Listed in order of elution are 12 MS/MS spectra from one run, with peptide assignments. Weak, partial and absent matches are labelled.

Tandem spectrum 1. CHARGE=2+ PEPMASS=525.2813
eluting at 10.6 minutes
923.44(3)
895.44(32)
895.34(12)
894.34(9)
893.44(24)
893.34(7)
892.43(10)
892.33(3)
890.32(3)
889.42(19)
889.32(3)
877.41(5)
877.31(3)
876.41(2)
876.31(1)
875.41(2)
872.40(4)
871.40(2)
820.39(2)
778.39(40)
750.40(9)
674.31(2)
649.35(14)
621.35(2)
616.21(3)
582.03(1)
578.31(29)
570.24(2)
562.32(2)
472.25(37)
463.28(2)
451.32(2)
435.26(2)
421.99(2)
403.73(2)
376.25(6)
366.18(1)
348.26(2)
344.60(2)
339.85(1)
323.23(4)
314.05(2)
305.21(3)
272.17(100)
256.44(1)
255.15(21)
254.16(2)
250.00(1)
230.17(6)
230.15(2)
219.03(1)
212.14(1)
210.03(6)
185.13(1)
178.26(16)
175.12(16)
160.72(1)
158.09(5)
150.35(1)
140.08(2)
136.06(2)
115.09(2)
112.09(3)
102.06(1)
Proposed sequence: (tmtpro)-ASDAEPR (confidence 98%)
Marked peaks:
| m/z | ion |
|---|---|
| 175.12 | y1 |
| 272.17 | y2 |
| 472.25 | y4 |
| 674.31 | y6 |
| 376.25 | b1 |
| 463.28 | b2 |
| 578.31 | b3 |
| 649.35 | b4 |
| 778.39 | b5 |
| 158.09 | y1-17 |
| 254.16 | y2-18 |
| 255.15 | y2-17 |
| 348.26 | a1 |
| 621.35 | a4 |
| 750.40 | a5 |
| 102.06 | immonium E |
| 112.09 | immonium R-17 |
| 305.21 | cleaved tag |

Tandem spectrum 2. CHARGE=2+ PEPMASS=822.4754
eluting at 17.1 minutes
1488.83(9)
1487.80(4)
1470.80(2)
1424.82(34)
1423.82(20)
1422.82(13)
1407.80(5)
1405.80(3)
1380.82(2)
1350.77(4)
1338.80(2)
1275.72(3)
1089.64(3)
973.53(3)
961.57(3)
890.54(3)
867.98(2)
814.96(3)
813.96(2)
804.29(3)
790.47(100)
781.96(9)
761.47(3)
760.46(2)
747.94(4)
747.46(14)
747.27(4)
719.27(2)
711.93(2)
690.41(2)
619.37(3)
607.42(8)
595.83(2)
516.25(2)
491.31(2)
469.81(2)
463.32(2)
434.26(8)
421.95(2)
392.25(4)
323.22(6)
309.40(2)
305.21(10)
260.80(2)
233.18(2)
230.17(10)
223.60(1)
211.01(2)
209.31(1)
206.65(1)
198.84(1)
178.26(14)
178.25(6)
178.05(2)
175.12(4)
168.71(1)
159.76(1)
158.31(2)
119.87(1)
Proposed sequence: (tmtpro)-SVQAAM(ox)EK(tmtpro)R (confidence 90%)
Marked peaks:
| m/z | ion |
|---|---|
| 175.12 | y1 |
| 607.42 | y2 |
| 392.25 | b1 |
| 491.31 | b2 |
| 619.37 | b3 |
| 690.41 | b4 |
| 890.54 | y5-64 |
| 961.57 | y6-64 |
| 1089.64 | y7-64 |
| 973.53 | b7-64 |
| 463.32 | a2 |
| 790.47 | p-64^2+ |
| 813.96 | p-17^2+ |
| 305.21 | cleaved tag |

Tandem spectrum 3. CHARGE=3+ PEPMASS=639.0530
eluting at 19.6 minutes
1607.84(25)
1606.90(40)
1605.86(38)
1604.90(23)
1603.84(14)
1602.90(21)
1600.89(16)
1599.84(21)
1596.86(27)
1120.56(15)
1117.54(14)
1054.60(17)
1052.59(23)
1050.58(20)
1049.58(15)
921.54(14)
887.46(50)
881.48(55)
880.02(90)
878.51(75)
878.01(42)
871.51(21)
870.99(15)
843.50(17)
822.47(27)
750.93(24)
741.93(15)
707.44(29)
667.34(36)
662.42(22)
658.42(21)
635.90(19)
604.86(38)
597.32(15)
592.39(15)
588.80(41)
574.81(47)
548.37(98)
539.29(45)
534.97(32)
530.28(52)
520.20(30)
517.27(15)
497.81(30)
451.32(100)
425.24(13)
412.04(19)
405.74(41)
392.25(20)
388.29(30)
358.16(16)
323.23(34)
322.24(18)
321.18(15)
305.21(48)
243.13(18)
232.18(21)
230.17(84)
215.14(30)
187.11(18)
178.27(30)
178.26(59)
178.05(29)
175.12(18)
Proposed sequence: (tmtpro)-QK(tmtpro)EVDQQK(tmtpro) (confidence 90%)
Marked peaks:
| m/z | ion |
|---|---|
| 451.32 | y1 |
| 707.44 | y3 |
| 822.47 | y4 |
| 921.54 | y5 |
| 1050.58 | y6 |
| 741.93 | y7^2+ |
| 497.81 | b3^2+ |
| 604.86 | b5^2+ |
| 517.27 | y6-17^2+ |
| 305.21 | cleaved tag |

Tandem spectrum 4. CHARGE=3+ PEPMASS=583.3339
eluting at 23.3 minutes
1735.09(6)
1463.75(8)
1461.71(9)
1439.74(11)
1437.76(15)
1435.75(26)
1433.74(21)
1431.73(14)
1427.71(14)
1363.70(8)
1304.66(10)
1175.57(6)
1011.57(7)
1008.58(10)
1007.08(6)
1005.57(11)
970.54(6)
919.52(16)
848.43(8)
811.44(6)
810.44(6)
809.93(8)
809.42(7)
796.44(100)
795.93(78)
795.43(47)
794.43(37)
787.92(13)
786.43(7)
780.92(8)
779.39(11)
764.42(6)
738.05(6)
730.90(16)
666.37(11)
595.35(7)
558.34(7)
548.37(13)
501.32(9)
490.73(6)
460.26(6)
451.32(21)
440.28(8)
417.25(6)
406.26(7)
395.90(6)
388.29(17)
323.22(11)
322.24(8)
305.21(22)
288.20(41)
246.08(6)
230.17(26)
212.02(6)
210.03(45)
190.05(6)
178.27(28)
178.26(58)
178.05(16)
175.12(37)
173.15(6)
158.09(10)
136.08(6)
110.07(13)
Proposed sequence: (tmtpro)-TYK(tmtpro)NSEELR (confidence 90%)
Marked peaks:
| m/z | ion |
|---|---|
| 175.12 | y1 |
| 288.20 | y2 |
| 417.25 | y3 |
| 406.26 | b1 |
| 501.32 | b3^2+ |
| 558.34 | b4^2+ |
| 666.37 | b6^2+ |
| 730.90 | b7^2+ |
| 158.09 | y1-17 |
| 136.08 | immonium Y |
| 305.21 | cleaved tag |

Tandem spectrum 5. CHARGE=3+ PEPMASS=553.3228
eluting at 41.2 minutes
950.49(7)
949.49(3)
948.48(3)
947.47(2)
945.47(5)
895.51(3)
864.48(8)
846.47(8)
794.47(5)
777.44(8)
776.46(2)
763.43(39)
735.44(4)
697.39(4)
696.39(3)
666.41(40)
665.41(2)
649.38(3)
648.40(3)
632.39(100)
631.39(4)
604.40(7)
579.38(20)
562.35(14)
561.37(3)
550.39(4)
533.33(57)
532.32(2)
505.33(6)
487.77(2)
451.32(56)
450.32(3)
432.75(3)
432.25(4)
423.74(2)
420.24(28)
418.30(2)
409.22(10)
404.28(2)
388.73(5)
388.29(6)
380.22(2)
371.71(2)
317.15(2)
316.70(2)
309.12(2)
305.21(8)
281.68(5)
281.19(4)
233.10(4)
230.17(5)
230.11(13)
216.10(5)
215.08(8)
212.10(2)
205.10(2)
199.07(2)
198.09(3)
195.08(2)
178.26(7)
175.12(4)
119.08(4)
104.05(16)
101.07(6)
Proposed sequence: (tmtpro)-DIVMTQSQK(tmtpro) (confidence 99%)
Marked peaks:
| m/z | ion |
|---|---|
| 451.32 | y1 |
| 579.38 | y2 |
| 666.41 | y3 |
| 794.47 | y4 |
| 895.51 | y5 |
| 420.24 | b1 |
| 533.33 | b2 |
| 632.39 | b3 |
| 763.43 | b4 |
| 864.48 | b5 |
| 561.37 | y2-18 |
| 562.35 | y2-17 |
| 281.68 | y2-17^2+ |
| 648.40 | y3-18 |
| 649.38 | y3-17 |
| 776.46 | y4-18 |
| 777.44 | y4-17 |
| 388.73 | y4-18^2+ |
| 846.47 | b5-18 |
| 505.33 | a2 |
| 604.40 | a3 |
| 735.44 | a4 |
| 198.09 | int(QS-18) |
| 205.10 | int(MT-28) |
| 212.10 | int(TQ-18) |
| 215.08 | int(MT-18) |
| 216.10 | int(QS) |
| 230.11 | int(TQ) |
| 233.10 | int(MT) |
| 317.15 | int(TQS) |
| 101.07 | immonium Q |
| 104.05 | immonium M |
| 305.21 | cleaved tag |

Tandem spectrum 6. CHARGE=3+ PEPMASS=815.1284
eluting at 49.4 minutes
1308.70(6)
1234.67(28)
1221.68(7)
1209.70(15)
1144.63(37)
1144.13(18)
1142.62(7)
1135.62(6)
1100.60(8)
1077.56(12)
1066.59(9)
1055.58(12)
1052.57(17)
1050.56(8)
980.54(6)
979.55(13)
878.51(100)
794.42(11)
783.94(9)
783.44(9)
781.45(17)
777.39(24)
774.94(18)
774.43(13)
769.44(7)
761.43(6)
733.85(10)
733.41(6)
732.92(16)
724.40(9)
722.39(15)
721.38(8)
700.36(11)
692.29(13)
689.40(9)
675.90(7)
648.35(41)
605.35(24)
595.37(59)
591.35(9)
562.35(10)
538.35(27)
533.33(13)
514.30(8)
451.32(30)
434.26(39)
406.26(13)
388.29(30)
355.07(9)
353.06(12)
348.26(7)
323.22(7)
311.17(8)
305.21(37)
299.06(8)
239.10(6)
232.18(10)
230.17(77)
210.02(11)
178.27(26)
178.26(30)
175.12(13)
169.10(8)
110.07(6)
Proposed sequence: (tmtpro)-EVDEK(tmtpro)PASTPWGSK(tmtpro) (confidence 99%)
Marked peaks:
| m/z | ion |
|---|---|
| 451.32 | y1 |
| 538.35 | y2 |
| 595.37 | y3 |
| 781.45 | y4 |
| 878.51 | y5 |
| 979.55 | y6 |
| 1066.59 | y7 |
| 1234.67 | y9 |
| 434.26 | b1 |
| 533.33 | b2 |
| 648.35 | b3 |
| 777.39 | b4 |
| 1209.70 | b5 |
| 605.35 | b5^2+ |
| 689.40 | b7^2+ |
| 732.92 | b8^2+ |
| 783.44 | b9^2+ |
| 724.40 | b8-17^2+ |
| 774.43 | b9-18^2+ |
| 406.26 | a1 |
| 169.10 | int(PA) |
| 562.35 | int(EK(tmtpro)) |
| 305.21 | cleaved tag |
| 774.94 | b9-18^2+ iso1 |
| 783.94 | b9^2+ iso1 |

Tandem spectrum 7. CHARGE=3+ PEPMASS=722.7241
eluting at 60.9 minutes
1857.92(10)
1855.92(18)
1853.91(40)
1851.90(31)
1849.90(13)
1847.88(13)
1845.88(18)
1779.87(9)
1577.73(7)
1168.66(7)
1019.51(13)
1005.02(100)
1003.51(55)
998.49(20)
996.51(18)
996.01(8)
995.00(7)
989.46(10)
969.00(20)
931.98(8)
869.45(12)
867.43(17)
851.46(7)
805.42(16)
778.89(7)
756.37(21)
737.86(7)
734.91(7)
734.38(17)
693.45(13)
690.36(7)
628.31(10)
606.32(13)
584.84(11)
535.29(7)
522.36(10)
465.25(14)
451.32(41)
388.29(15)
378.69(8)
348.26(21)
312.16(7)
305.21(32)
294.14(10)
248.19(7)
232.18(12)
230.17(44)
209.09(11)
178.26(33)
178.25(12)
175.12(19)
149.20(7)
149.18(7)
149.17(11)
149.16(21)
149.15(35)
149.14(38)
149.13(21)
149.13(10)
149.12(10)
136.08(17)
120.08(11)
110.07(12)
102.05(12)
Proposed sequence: (tmtpro)-C(cam)YQLEFGRDLEK(tmtpro) (confidence 99%)
Marked peaks:
| m/z | ion |
|---|---|
| 451.32 | y1 |
| 693.45 | y3 |
| 1168.66 | y7 |
| 584.84 | y7^2+ |
| 851.46 | y11^2+ |
| 465.25 | b1 |
| 628.31 | b2 |
| 756.37 | b3 |
| 869.45 | b4 |
| 998.49 | b5 |
| 102.05 | immonium E |
| 120.08 | immonium F |
| 136.08 | immonium Y |
| 305.21 | cleaved tag |

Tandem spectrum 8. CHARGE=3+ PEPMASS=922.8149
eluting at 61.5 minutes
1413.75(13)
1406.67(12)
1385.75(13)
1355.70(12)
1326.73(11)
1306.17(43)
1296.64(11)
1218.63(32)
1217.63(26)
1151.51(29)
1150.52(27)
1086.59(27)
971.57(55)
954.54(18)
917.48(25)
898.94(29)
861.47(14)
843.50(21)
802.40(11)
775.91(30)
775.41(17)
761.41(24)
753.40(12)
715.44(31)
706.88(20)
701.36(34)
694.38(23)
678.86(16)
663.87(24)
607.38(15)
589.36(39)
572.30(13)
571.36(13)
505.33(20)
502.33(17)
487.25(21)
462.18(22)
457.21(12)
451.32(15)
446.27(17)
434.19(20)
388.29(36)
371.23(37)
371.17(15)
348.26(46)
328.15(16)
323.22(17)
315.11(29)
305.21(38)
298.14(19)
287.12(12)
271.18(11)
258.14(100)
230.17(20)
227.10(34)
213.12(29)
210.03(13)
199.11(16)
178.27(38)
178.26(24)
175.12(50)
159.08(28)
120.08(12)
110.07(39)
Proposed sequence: (tmtpro)-TRPEFYLNSHMDQQGVISAIR (confidence 90%)
Marked peaks:
| m/z | ion |
|---|---|
| 175.12 | y1 |
| 446.27 | y4 |
| 715.44 | y7 |
| 843.50 | y8 |
| 971.57 | y9 |
| 1086.59 | y10 |
| 1217.63 | y11 |
| 706.88 | b9^2+ |
| 775.41 | b10^2+ |
| 271.18 | y2-17 |
| 954.54 | y9-17 |
| 371.23 | int(VISA) |
| 110.07 | immonium H |
| 120.08 | immonium F |
| 305.21 | cleaved tag |
| 775.91 | b10^2+ iso1 |
| 1218.63 | y11 iso1 |

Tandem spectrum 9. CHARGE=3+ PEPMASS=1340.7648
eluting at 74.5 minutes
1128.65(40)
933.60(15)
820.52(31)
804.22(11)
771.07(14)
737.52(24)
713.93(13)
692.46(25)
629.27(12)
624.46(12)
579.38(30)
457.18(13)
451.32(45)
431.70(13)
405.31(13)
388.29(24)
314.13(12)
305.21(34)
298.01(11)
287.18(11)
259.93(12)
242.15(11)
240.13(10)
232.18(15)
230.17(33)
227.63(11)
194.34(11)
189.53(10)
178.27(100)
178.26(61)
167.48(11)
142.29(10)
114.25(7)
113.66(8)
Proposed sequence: (tmtpro)-K(tmtpro)EFDISQQNSK(tmtpro)IEDEQALALQLQK(tmtpro) (confidence 90%)
Marked peaks:
| m/z | ion |
|---|---|
| 451.32 | y1 |
| 579.38 | y2 |
| 692.46 | y3 |
| 820.52 | y4 |
| 933.60 | y5 |
| 737.52 | b1 |
| 1128.65 | b4 |
| 305.21 | cleaved tag |

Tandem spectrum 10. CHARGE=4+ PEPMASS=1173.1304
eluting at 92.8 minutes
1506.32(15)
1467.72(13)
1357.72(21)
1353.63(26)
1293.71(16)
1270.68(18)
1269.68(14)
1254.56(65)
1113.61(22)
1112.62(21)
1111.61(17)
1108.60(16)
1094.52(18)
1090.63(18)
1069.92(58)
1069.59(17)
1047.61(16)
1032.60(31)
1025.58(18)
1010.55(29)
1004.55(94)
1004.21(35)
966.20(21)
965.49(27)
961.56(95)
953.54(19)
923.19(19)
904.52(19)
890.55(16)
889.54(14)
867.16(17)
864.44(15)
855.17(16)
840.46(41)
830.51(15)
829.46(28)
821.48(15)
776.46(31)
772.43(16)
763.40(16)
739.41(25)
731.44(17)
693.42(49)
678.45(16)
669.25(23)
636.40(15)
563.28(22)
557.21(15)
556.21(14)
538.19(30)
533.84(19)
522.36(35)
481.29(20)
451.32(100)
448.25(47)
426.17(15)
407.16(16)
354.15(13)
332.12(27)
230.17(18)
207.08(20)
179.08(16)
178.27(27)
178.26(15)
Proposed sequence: (tmtpro)-GQQLVMMPNK(tmtpro)HNVEVLGILSDDVETDSVAPGENLK(tmtpro) (confidence 60%)
Marked peaks:
| m/z | ion |
|---|---|
| 451.32 | y1 |
| 678.45 | y3 |
| 481.29 | y6^2+ |
| 1032.60 | y7 |
| 731.44 | b4 |
| 830.51 | b5 |

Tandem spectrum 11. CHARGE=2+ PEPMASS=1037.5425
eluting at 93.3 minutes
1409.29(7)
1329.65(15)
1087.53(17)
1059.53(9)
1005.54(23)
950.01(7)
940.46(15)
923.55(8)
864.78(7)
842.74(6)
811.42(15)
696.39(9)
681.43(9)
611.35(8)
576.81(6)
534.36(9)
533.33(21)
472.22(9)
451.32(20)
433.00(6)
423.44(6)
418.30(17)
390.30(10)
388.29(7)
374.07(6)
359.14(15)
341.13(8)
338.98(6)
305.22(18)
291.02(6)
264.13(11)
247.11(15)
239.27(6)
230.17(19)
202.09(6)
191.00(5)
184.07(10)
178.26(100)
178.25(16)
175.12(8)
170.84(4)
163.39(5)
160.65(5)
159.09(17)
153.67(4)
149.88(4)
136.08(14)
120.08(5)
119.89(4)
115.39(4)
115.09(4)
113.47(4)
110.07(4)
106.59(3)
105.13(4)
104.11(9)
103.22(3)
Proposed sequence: (tmtpro)-IDYDEFLEFM(ox)K(tmtpro) (confidence 99%)
Marked peaks:
| m/z | ion |
|---|---|
| 451.32 | y1 |
| 418.30 | b1 |
| 533.33 | b2 |
| 696.39 | b3 |
| 811.42 | b4 |
| 940.46 | b5 |
| 1087.53 | b6 |
| 1329.65 | b8 |
| 534.36 | y2-64 |
| 681.43 | y3-64 |
| 390.30 | a1 |
| 1059.53 | a6 |
| 1005.54 | p-64^2+ |
| 120.08 | immonium F |
| 136.08 | immonium Y |
| 305.22 | cleaved tag |

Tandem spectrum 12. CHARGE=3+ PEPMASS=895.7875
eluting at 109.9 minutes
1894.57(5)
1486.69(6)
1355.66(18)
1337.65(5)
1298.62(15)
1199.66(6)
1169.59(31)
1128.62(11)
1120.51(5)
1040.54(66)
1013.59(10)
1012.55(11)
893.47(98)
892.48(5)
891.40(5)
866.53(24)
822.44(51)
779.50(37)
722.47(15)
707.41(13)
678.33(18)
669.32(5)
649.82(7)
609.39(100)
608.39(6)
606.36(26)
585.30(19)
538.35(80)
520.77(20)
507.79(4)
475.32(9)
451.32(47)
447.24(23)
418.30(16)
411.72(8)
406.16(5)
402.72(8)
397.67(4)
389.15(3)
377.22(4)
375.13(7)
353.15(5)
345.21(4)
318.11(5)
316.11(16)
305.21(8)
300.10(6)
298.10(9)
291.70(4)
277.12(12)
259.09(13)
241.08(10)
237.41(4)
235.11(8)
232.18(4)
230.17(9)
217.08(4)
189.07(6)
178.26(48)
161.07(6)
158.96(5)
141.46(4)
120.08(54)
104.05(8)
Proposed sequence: (tmtpro)-LGMTDAFEEGMADFSGIASK(tmtpro) (confidence 99%)
Marked peaks:
| m/z | ion |
|---|---|
| 451.32 | y1 |
| 538.35 | y2 |
| 609.39 | y3 |
| 722.47 | y4 |
| 779.50 | y5 |
| 866.53 | y6 |
| 1013.59 | y7 |
| 1128.62 | y8 |
| 1199.66 | y9 |
| 418.30 | b1 |
| 475.32 | b2 |
| 606.36 | b3 |
| 707.41 | b4 |
| 822.44 | b5 |
| 893.47 | b6 |
| 1040.54 | b7 |
| 1169.59 | b8 |
| 1298.62 | b9 |
| 1355.66 | b10 |
| 1486.69 | b11 |
| 1337.65 | b10-18 |
| 1012.55 | a7 |
| 161.07 | int(GM-28) |
| 189.07 | int(GM) |
| 217.08 | int(TD) |
| 235.11 | int(FS) |
| 241.08 | int(EE-18) |
| 259.09 | int(EE) |
| 277.12 | int(FE) |
| 298.10 | int(EEG-18) |
| 300.10 | int(EGM-18) |
| 316.11 | int(EEG) |
| 318.11 | int(EGM) |
| 375.13 | int(GMAD) |
| 389.15 | int(EGMA) |
| 406.16 | int(FEE) |
| 104.05 | immonium M |
| 120.08 | immonium F |
| 305.21 | cleaved tag |

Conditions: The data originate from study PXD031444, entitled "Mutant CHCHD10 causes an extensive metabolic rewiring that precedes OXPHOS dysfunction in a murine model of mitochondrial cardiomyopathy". Origin (species): Mus musculus. Sample conditions: material: heart. The proteins had been digested by trypsin. The measurements used Orbitrap Fusion Lumos as the mass spectrometer and HCD for fragmentation.